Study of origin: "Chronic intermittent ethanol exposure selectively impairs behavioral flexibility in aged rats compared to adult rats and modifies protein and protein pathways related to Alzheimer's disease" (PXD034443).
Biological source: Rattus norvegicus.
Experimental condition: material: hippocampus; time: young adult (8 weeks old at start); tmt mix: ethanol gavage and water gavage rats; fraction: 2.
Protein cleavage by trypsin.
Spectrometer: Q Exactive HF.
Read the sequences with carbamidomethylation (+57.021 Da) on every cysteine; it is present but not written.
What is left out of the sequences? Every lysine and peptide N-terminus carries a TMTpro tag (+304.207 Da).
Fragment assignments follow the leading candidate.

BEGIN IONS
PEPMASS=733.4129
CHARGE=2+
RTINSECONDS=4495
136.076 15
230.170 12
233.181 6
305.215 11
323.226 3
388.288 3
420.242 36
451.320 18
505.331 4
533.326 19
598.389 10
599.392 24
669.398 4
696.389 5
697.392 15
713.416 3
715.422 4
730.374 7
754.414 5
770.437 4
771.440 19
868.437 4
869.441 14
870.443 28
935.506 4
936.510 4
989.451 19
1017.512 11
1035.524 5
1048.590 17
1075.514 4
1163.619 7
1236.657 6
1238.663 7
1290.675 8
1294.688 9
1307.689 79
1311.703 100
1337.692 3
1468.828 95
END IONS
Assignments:
451.320	y1 +K
598.389	y2 +F
713.416	y3 +D
770.437	y4 +G
420.242	b1 +D
533.326	b2 +L
696.389	b3 +Y
868.437	b5 +GD
505.331	a2
136.076	imm. Y
305.215	tag ion
Sequences that fit:
#1 DLYGDFK, 0.99
Theoretical neutral mass: 1464.8110 Da | Precursor mass error: +0.2 ppm | Intensity explained: 20% | Bonds covered: 6 of 6 | Observed mass: 1464.811 Da